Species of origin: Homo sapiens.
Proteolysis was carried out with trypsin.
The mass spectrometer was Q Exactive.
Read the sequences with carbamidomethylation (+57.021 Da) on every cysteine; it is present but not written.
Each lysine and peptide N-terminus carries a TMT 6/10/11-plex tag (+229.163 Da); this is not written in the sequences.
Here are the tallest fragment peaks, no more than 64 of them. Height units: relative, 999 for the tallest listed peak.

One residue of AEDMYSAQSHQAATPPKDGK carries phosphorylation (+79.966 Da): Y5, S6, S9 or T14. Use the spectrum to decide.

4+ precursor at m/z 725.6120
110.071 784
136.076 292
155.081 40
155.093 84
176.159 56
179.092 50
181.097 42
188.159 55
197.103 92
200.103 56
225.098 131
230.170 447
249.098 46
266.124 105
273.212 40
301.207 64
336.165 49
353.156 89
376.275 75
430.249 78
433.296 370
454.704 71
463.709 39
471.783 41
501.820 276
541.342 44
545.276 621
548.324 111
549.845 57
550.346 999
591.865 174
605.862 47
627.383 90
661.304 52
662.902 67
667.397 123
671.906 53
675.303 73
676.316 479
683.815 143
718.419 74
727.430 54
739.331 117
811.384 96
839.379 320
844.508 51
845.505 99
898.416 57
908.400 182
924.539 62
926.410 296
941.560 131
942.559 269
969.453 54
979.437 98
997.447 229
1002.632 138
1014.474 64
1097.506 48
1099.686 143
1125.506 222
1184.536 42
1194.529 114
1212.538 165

The modification resides on T14; written in full, AEDMYSAQSHQAAT(+79.97)PPKDGK. The fragment evidence, b10++ at 675.303, b11++ at 739.331 and b9 at 1212.538, agrees with T14 but not with S9. Localization to T14 is in line with b6 at 926.410, b7 at 997.447 and b8 at 1125.506; localization to S6 is not. The signal assigned to b5 at 839.379, b6 at 926.410 and b7 at 997.447 is compatible with T14 and not with Y5.

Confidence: very high, 99%
Annotation:
* 110.07 = imm H
* 136.08 = imm Y
* 197.10 = internal SH-CO
* 200.10 = internal AQ
* 225.10 = internal SH
* 230.17 = intact tag
* 266.12 = internal HQ
* 273.21 = a1
* 301.21 = b1
* 353.16 = internal QSH
* 376.28 = y1
* 430.25 = b2
* 433.30 = y2
* 501.82 = y5++
* 541.34 = y6-H2O++
* 545.28 = b3
* 548.32 = y3
* 550.35 = y6++
* 591.87 = y7-H3PO4++
* 627.38 = y8-H3PO4++
* 662.90 = y9-H3PO4++
* 667.40 = internal PPKD
* 675.30 = b10++
* 676.32 = b4
* 739.33 = b11++
* 811.38 = a5
* 839.38 = b5
* 898.42 = a6
* 908.40 = b6-H2O
* 926.41 = b6
* 969.45 = a7
* 979.44 = b7-H2O
* 997.45 = b7
* 1002.63 = y5
* 1097.51 = a8
* 1099.69 = y6
* 1125.51 = b8
* 1184.54 = a9
* 1194.53 = b9-H2O
* 1212.54 = b9